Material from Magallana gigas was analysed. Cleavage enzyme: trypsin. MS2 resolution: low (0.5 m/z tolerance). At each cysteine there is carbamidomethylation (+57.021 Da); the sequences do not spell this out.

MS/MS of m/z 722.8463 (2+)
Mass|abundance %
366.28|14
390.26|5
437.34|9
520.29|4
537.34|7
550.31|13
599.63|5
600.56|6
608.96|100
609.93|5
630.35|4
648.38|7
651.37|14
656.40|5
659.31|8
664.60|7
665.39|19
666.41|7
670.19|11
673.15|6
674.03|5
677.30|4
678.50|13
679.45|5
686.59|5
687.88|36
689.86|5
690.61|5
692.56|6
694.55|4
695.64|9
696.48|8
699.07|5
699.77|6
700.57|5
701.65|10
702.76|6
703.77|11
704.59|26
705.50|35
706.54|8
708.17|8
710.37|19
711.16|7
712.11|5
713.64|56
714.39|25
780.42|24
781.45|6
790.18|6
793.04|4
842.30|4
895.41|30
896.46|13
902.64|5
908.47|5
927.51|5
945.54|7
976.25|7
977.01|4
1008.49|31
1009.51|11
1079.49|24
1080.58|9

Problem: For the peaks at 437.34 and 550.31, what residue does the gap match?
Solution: They sit 112.97 apart, and that matches leucine or isoleucine (L/I) (residue mass 113.08).

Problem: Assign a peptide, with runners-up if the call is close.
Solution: VEHALDDQFSAGR [99%]

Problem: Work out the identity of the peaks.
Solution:
ion	m/z
b3	366.28
y4	390.26
b4	437.34
y5-NH3	520.29
y5	537.34
b5	550.31
y11 2+	608.96
y6 or b6	665.39
prec-H2O 2+	713.64
y7 or b7	780.42
y8	895.41
y8 isotope	896.46
b8	908.47
y9	1008.49
y9 isotope	1009.51
y10	1079.49
y10 isotope	1080.58

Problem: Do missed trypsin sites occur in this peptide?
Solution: None present.

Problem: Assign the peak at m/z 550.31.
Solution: The signal at m/z 550.31 is annotated b5: the first 5 residues (VEHAL), charge 1+.

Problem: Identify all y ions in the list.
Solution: y4, y5, y8, y9, y10 and y11.